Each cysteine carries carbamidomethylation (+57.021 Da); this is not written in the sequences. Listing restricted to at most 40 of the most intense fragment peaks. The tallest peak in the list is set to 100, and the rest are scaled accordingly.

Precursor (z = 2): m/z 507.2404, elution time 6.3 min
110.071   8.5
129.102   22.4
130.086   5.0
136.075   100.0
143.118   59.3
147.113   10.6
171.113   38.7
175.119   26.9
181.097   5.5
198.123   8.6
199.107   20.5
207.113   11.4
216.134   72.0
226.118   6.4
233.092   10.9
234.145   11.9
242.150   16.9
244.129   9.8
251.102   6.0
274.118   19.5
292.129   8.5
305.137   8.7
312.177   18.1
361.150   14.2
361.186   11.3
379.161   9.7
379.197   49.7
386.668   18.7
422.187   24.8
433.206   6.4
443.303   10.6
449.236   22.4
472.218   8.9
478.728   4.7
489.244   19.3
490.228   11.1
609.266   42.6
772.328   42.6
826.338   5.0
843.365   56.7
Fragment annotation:
* 175.119 = y1
* 312.177 = y2
* 449.236 = y3
* 609.266 = y4
* 305.137 = y4^2
* 772.328 = y5
* 386.668 = y5^2
* 843.365 = y6
* 422.187 = y6^2
* 478.728 = y7^2
* 171.113 = b2
* 242.150 = b3
* 826.338 = y6-NH3
* 143.118 = a2
* 110.071 = imm(H)
* 136.075 = imm(Y)
Peptide call: GLAYCHHR (0.99)
Modifications: only the fixed ones
Molecular formula: C43H64N16O11S
Calculated monoisotopic mass: 1012.4661 Da
Share of listed intensity explained: 57%
Protein: Cyclin-dependent kinase 18 (CDK18, Q07002)
Protein positions: 252-259
Taxon: Homo sapiens
Neutral mass: 1012.466 Da

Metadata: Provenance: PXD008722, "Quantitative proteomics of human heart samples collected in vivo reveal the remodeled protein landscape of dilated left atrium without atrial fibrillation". Source organism: Homo sapiens. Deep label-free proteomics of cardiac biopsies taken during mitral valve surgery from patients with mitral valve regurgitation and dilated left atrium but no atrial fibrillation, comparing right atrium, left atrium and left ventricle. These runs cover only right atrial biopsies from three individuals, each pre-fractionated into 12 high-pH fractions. Experimental condition: material: right atrium biopsy; clinical group: mitral valve regurgitation; fraction: 3. Cleavage enzyme: trypsin. Instrument and fragmentation method: Q Exactive, HCD.